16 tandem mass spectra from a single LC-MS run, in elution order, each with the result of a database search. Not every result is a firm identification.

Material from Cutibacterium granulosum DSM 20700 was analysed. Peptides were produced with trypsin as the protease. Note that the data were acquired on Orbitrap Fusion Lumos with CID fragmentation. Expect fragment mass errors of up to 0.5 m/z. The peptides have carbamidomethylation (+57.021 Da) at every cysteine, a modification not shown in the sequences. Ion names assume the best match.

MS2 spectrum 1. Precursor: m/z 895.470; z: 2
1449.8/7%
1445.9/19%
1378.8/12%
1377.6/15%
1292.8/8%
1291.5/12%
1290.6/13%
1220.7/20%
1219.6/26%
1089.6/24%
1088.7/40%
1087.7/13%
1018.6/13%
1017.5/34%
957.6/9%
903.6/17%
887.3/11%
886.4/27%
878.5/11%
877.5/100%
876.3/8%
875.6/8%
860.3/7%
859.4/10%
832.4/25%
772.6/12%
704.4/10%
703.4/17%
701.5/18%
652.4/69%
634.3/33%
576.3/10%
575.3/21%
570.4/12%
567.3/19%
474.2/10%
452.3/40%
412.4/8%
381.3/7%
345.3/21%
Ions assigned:
| m/z | ion |
|---|---|
| 345.3 | y3 |
| 474.2 | y4 |
| 575.3 | y5 |
| 703.4 | y6 |
| 832.4 | y7 |
| 903.6 | y8 |
| 452.3 | y8²⁺ |
| 1017.5 | y9 |
| 1088.7 | y10 |
| 1219.6 | y11 |
| 1290.6 | y12 |
| 1377.6 | y13 |
| 412.4 | b4 |
| 570.4 | b6 |
| 701.5 | b7 |
| 957.6 | b10 |
| 772.6 | b8 or y15-H2O²⁺ |
| 576.3 | y5 isotope |
| 1018.6 | y9 isotope |
| 1089.6 | y10 isotope |
| 1220.7 | y11 isotope |
| 1291.5 | y12 isotope |
| 1378.8 | y13 isotope |
Peptide matches:
* KVIASAMANAEQTEGLR at M+1	firm

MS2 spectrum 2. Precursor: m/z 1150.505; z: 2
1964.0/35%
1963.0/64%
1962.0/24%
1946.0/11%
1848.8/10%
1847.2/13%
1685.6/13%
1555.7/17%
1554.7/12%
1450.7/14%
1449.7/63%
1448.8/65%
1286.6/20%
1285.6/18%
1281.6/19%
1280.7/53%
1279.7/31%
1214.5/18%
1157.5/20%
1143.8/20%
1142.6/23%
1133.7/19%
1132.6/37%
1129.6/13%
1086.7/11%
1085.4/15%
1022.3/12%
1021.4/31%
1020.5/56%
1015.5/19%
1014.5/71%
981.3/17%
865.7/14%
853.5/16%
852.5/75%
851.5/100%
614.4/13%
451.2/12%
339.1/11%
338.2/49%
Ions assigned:
| m/z | ion |
|---|---|
| 338.2 | y2 |
| 851.5 | y7 |
| 1014.5 | y8 |
| 1142.6 | y10 |
| 1279.7 | y11 |
| 1554.7 | y13 |
| 1685.6 | y14 |
| 1848.8 | y15 |
| 451.2 | b4 |
| 614.4 | b5 |
| 1020.5 | b8 |
| 1157.5 | b9 |
| 1214.5 | b10 |
| 1285.6 | b11 |
| 1448.8 | b12 |
| 1962.0 | b17 |
| 1129.6 | a9 |
| 1015.5 | y8 isotope |
| 1021.4 | b8 isotope |
| 1143.8 | y10 isotope |
| 1449.7 | b12 isotope |
Peptide matches:
* IAHEYMCDHGAYPSTLDYR at M+1	firm

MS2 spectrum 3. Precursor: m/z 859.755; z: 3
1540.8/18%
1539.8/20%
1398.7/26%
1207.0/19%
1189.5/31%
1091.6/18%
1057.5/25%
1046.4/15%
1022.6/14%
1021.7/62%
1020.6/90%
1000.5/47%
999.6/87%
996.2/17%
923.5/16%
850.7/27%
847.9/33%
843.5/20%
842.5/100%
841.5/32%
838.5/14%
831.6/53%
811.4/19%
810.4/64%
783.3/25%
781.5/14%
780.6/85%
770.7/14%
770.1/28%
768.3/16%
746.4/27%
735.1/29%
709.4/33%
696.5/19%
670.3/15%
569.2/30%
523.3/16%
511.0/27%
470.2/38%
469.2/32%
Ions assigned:
| m/z | ion |
|---|---|
| 523.3 | y4 |
| 709.4 | y5 |
| 810.4 | y6 |
| 923.5 | y7 |
| 1020.6 | y8 |
| 511.0 | y8²⁺ |
| 780.6 | y13²⁺ |
| 996.2 | y17²⁺ |
| 1189.5 | y21²⁺ |
| 469.2 | b5-H2O |
| 470.2 | b5-NH3 |
| 569.2 | b6-NH3 |
| 670.3 | b7-NH3 |
| 999.6 | b10-H2O |
| 1539.8 | b15-NH3 |
| 770.1 | b15-H2O²⁺ |
| 1091.6 | y9 or b20²⁺ |
| 811.4 | y6 isotope |
| 1000.5 | b10-H2O isotope |
| 1021.7 | y8 isotope |
| 1540.8 | b15-NH3 isotope |
Peptide matches:
* QATADVTQSDPQKDAPITWQYGR at M+1	fair
* QATADVTQSDPQ(deam)KDAPITWQYGR	speculative
A deamidated peptide is hard to tell from a heavier isotope of the unmodified one.

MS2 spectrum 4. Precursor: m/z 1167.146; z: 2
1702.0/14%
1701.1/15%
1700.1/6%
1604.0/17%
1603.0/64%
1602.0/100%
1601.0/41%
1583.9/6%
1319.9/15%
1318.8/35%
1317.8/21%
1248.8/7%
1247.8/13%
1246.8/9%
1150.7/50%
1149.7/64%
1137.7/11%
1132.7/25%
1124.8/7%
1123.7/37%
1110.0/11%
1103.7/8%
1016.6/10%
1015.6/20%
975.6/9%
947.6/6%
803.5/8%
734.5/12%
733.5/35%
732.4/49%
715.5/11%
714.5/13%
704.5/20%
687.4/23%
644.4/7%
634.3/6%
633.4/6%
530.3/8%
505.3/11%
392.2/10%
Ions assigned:
| m/z | ion |
|---|---|
| 1149.7 | y12 |
| 1246.8 | y13 |
| 1317.8 | y14 |
| 1601.0 | y17 |
| 1700.1 | y18 |
| 392.2 | b3 |
| 505.3 | b4 |
| 633.4 | b5 |
| 732.4 | b6 |
| 1015.6 | b9 |
| 1132.7 | y12-NH3 |
| 1583.9 | y17-NH3 |
| 714.5 | b6-H2O |
| 704.5 | a6 |
| 1016.6 | b9 isotope |
| 1150.7 | y12 isotope |
Peptide matches:
* DLYLKVPADAPAGSATISTSVKK at M+1	good

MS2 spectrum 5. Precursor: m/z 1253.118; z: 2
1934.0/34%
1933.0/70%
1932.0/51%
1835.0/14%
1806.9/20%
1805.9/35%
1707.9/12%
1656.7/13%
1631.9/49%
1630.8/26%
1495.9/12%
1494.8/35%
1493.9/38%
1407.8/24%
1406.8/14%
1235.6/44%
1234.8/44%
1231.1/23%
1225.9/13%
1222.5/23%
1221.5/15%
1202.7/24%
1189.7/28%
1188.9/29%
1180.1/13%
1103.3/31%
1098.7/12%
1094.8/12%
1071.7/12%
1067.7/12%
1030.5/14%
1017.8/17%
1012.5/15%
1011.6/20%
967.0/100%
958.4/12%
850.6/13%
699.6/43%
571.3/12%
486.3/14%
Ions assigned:
| m/z | ion |
|---|---|
| 486.3 | y5 |
| 699.6 | y7 |
| 1071.7 | y10 |
| 1202.7 | y11 |
| 1406.8 | y13 |
| 1493.9 | y14 |
| 1630.8 | y15 |
| 1835.0 | y17 |
| 1932.0 | y18 |
| 1067.7 | y20²⁺ |
| 1103.3 | y21²⁺ |
| 1011.6 | b10 |
| 1098.7 | b11 |
| 1805.9 | b17 |
| 1012.5 | b10 isotope |
| 1494.8 | y14 isotope |
| 1806.9 | b17 isotope |
| 1933.0 | y18 isotope |
Peptide matches:
* VAEATTPGFHSGFMCLVGRPNAGK at M+1	good

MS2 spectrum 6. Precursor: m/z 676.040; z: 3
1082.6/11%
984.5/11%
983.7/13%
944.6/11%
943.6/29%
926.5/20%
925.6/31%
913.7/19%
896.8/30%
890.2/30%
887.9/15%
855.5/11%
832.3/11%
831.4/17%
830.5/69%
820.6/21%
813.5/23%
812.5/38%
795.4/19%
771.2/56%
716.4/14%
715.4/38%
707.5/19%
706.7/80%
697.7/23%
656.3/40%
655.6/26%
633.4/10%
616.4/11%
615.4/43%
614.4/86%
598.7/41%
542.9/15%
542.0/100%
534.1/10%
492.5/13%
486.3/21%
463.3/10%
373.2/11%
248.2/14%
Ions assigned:
| m/z | ion |
|---|---|
| 614.4 | y6 |
| 715.4 | y7 |
| 830.5 | y8 |
| 943.6 | y9 |
| 855.5 | b8 |
| 983.7 | b9 |
| 492.5 | b9²⁺ |
| 1082.6 | b10 |
| 542.0 | b10²⁺ |
| 598.7 | b11²⁺ |
| 656.3 | b12²⁺ |
| 706.7 | b13²⁺ |
| 896.8 | b17²⁺ |
| 463.3 | y9-H2O²⁺ |
| 633.4 | y12-H2O²⁺ |
| 615.4 | y6 isotope |
| 716.4 | y7 isotope |
| 831.4 | y8 isotope |
| 944.6 | y9 isotope |
Peptide matches:
* RGEQALSIQVLDTPPSVSK at M+1	firm

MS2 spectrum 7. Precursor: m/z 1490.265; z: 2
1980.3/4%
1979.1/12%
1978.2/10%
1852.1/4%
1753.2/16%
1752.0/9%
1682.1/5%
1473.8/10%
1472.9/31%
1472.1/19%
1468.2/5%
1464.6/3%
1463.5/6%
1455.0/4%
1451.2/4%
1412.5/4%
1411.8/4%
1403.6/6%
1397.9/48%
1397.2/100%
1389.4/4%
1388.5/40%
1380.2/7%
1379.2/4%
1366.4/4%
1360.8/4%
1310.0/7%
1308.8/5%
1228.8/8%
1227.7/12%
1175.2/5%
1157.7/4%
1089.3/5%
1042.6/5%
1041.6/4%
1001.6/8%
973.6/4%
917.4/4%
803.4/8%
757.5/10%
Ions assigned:
| m/z | ion |
|---|---|
| 803.4 | y6 |
| 1308.8 | y11 |
| 1752.0 | y16 |
| 1978.2 | y18 |
| 1397.2 | y26²⁺ |
| 1001.6 | b10 |
| 1227.7 | b12 |
| 1411.8 | b14 |
| 973.6 | a10 |
| 1228.8 | b12 isotope |
| 1979.1 | y18 isotope |
Peptide matches:
* ADSGVSNLTRPEAISATHAALLHYVDNR at M+1	tentative
* ADSGVSNLTRPEAISATHAALLHYVDN(deam)R	speculative
A deamidated peptide is hard to tell from a heavier isotope of the unmodified one.

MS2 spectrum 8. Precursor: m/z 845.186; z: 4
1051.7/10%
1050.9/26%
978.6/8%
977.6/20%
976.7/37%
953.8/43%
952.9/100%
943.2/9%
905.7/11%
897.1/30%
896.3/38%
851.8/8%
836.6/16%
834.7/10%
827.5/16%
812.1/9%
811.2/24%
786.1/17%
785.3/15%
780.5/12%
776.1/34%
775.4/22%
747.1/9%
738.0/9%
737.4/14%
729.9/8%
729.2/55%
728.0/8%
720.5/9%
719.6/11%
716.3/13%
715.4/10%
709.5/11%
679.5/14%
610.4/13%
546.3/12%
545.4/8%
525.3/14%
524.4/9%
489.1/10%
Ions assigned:
| m/z | ion |
|---|---|
| 610.4 | y5 |
| 709.5 | y6 |
| 780.5 | y7 |
| 976.7 | y9 |
| 489.1 | y9²⁺ |
| 747.1 | y14²⁺ |
| 811.2 | y16²⁺ |
| 896.3 | y18²⁺ |
| 952.9 | y19²⁺ |
| 737.4 | b14²⁺ |
| 943.2 | b19²⁺ |
| 524.4 | b6-H2O |
| 525.3 | b6-NH3 |
| 834.7 | b16-H2O²⁺ |
| 905.7 | b18-H2O²⁺ |
| 977.6 | y9 isotope |
Peptide matches:
* QVSAGVTKDEMNNVLVAAGGDESKPVAVTFNTK at M+1	good

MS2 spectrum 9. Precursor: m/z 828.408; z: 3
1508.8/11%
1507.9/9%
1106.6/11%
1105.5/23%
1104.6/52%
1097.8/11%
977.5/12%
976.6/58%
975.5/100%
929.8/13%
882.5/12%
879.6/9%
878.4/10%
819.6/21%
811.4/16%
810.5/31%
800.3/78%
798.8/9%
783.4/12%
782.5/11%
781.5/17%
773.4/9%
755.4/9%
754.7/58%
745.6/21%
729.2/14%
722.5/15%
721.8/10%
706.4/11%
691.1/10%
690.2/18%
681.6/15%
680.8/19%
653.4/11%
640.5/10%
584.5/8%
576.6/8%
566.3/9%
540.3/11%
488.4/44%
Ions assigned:
| m/z | ion |
|---|---|
| 706.4 | y6 |
| 878.4 | y8 |
| 975.5 | y9 |
| 488.4 | y9²⁺ |
| 1104.6 | y10 |
| 773.4 | y14²⁺ |
| 566.3 | b5 |
| 640.5 | b12²⁺ |
| 690.2 | b13²⁺ |
| 1507.9 | b14 |
| 754.7 | b14²⁺ |
| 745.6 | b14-H2O²⁺ |
| 976.6 | y9 isotope |
| 1105.5 | y10 isotope |
Peptide matches:
* MHALIDAQGLQTVEPGDGDM(ox)VLR at M+1	good

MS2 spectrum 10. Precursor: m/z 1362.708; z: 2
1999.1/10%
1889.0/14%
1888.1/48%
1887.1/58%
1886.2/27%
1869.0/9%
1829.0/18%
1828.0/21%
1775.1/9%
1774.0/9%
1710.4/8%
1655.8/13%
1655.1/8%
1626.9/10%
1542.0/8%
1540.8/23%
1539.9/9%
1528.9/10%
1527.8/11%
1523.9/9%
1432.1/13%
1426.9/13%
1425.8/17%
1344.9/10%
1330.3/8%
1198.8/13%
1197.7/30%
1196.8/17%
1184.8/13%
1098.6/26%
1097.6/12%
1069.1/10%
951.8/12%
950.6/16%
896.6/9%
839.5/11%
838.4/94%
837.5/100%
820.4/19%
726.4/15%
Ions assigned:
| m/z | ion |
|---|---|
| 1098.6 | y9 |
| 1197.7 | y10 |
| 1425.8 | y12 |
| 1540.8 | y13 |
| 1655.8 | y14 |
| 1828.0 | y16 |
| 726.4 | b8 |
| 896.6 | b10 |
| 1886.2 | b19 |
| 820.4 | y7-H2O |
| 1523.9 | y13-NH3 |
| 1869.0 | b19-NH3 |
| 1198.8 | y10 isotope |
| 1426.9 | y12 isotope |
| 1542.0 | y13 isotope |
| 1829.0 | y16 isotope |
Peptide matches:
* AKEAIAAAGITADDLDVFIPHQAN(deam)DR at M+1	tentative
* AKEAIAAAGITADDLDVFIPHQANDR at M+2	speculative
* AKEAIAAAGITADDLDVFIPHQ(deam)ANDR at M+1	speculative
A deamidated peptide is hard to tell from a heavier isotope of the unmodified one.

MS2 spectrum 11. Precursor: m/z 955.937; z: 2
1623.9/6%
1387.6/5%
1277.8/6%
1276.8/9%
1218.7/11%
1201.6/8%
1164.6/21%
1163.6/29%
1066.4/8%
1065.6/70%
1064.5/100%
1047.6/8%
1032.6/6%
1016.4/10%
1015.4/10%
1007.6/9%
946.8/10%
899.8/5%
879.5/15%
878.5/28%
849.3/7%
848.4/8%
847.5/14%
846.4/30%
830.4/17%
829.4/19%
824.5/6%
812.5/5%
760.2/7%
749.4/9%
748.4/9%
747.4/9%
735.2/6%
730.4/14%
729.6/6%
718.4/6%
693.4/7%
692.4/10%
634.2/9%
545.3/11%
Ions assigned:
| m/z | ion |
|---|---|
| 545.3 | y4 |
| 692.4 | y5 |
| 878.5 | y6 |
| 1007.6 | y7 |
| 1064.5 | y8 |
| 1163.6 | y9 |
| 1276.8 | y10 |
| 760.2 | y12²⁺ |
| 824.5 | y13²⁺ |
| 634.2 | b5 |
| 747.4 | b6 |
| 846.4 | b7 |
| 1032.6 | b9 |
| 1218.7 | b10 |
| 1047.6 | y8-NH3 |
| 730.4 | b6-NH3 |
| 829.4 | b7-NH3 |
| 1015.4 | b9-NH3 |
| 1201.6 | b10-NH3 |
| 847.5 | b7 isotope |
| 879.5 | y6 isotope |
| 1065.6 | y8 isotope |
| 1164.6 | y9 isotope |
| 1277.8 | y10 isotope |
Peptide matches:
* MMEQNLVGEWM(ox)QEIR at M+1	firm

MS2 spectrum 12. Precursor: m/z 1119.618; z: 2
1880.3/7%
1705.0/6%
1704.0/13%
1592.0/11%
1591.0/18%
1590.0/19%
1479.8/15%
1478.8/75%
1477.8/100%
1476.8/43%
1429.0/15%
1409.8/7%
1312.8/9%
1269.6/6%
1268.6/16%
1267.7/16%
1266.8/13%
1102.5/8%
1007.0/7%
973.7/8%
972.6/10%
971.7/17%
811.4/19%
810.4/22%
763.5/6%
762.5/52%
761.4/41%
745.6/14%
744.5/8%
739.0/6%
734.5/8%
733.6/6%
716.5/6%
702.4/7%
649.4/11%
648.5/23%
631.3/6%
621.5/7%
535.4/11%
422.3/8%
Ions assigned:
| m/z | ion |
|---|---|
| 810.4 | y8 |
| 1266.8 | y12 |
| 1476.8 | y14 |
| 739.0 | y14²⁺ |
| 1590.0 | y15 |
| 422.3 | b4 |
| 535.4 | b5 |
| 648.5 | b6 |
| 761.4 | b7 |
| 971.7 | b9 |
| 1312.8 | b12 |
| 631.3 | b6-NH3 |
| 744.5 | b7-NH3 |
| 1409.8 | b13-H2O |
| 733.6 | a7 |
| 649.4 | b6 isotope |
| 972.6 | b9 isotope |
| 1591.0 | y15 isotope |
Peptide matches:
* HLGNILLPIPLMDAHGADALR at M+1	good

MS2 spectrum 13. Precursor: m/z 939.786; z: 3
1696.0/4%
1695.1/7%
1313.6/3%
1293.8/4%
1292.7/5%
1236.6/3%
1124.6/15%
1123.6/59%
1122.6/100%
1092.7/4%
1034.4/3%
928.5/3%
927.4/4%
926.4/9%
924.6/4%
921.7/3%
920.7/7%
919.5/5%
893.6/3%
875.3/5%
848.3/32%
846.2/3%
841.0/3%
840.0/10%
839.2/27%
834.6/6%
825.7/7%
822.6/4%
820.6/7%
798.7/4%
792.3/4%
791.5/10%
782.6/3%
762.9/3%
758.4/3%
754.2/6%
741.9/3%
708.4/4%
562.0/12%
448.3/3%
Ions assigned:
| m/z | ion |
|---|---|
| 448.3 | y4 |
| 708.4 | y6 |
| 926.4 | y8 |
| 1122.6 | y10 |
| 562.0 | y10²⁺ |
| 1292.7 | y12 |
| 798.7 | y15²⁺ |
| 820.6 | b7 |
| 919.5 | b8 |
| 762.9 | b14²⁺ |
| 791.5 | b15²⁺ |
| 1695.1 | b16 |
| 848.3 | b16²⁺ |
| 782.6 | b15-H2O²⁺ |
| 839.2 | b16-H2O²⁺ or y7 |
| 927.4 | y8 isotope |
| 1123.6 | y10 isotope |
| 1293.8 | y12 isotope |
| 1696.0 | b16 isotope |
Peptide matches:
* NHQVDLLVNTSSSEGIPVSMMEAMAR at M+1	fair
* NHQVDLLVN(deam)TSSSEGIPVSMMEAMAR	speculative
A deamidated peptide is hard to tell from a heavier isotope of the unmodified one.

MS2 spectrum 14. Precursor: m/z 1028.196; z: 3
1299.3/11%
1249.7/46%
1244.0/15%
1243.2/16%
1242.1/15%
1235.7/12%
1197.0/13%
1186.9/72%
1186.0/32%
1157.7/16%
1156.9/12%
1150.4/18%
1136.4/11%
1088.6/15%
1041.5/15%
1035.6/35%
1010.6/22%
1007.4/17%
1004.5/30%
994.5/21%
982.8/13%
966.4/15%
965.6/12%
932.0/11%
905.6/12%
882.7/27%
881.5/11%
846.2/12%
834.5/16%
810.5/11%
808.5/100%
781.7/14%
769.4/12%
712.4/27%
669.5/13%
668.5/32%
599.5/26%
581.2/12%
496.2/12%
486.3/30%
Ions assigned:
| m/z | ion |
|---|---|
| 1007.4 | y17²⁺ |
| 1186.0 | y21²⁺ |
| 1242.1 | y22²⁺ |
| 486.3 | b4 |
| 599.5 | b5 |
| 712.4 | b6 |
| 769.4 | b7 |
Peptide matches:
* LDQELIGNVSILVNSTDRPDQWEVQGR at M+1	tentative

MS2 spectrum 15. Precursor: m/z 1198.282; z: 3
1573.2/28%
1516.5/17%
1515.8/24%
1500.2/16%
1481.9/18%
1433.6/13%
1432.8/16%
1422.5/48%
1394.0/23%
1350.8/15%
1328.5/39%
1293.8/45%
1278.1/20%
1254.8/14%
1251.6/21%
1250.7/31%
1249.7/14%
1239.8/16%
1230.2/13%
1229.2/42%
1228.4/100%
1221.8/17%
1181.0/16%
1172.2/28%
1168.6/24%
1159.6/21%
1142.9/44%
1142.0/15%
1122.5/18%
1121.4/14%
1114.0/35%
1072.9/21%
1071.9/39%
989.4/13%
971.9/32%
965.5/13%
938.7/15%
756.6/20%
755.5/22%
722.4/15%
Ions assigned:
| m/z | ion |
|---|---|
| 971.9 | y18²⁺ |
| 1071.9 | y20²⁺ |
| 1172.2 | y22²⁺ |
| 1221.8 | y23²⁺ |
| 1293.8 | y25²⁺ |
| 1394.0 | y27²⁺ |
| 1422.5 | y28²⁺ |
| 1515.8 | y29²⁺ |
| 1573.2 | y30²⁺ |
| 1122.5 | y32³⁺ |
| 989.4 | b9-H2O |
| 1432.8 | b14-H2O |
| 722.4 | a6 or y13²⁺ |
Peptide matches:
* DIGYDWGSLSGVTVSIGDVQTPPTKPQ(deam)ILAGYEK	tentative
* DIGYDWGSLSGVTVSIGDVQ(deam)TPPTKPQILAGYEK	speculative
The doubt is over which residue is modified.

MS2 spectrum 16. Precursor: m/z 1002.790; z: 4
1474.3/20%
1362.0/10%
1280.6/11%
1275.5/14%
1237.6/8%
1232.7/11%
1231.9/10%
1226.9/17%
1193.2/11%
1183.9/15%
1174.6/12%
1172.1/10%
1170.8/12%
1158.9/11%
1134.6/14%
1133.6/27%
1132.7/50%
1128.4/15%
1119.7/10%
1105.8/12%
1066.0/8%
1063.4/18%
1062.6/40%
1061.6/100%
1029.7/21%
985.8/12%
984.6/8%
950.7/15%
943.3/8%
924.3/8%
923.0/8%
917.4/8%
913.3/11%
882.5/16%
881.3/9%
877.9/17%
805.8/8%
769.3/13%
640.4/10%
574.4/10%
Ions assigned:
| m/z | ion |
|---|---|
| 1061.6 | y9 |
| 1132.7 | y10 |
| 1231.9 | y11 |
| 1029.7 | b11 |
| 950.7 | b20²⁺ |
| 1128.4 | b23²⁺ |
| 1474.3 | b29²⁺ |
| 913.3 | b19-H2O²⁺ |
| 1183.9 | b24-H2O²⁺ |
| 1062.6 | y9 isotope |
| 1133.6 | y10 isotope |
Peptide matches:
* KVALLTAGGFAPCLSTAIAGLIEEYTQVAPEAEIIAYR at M+1	tentative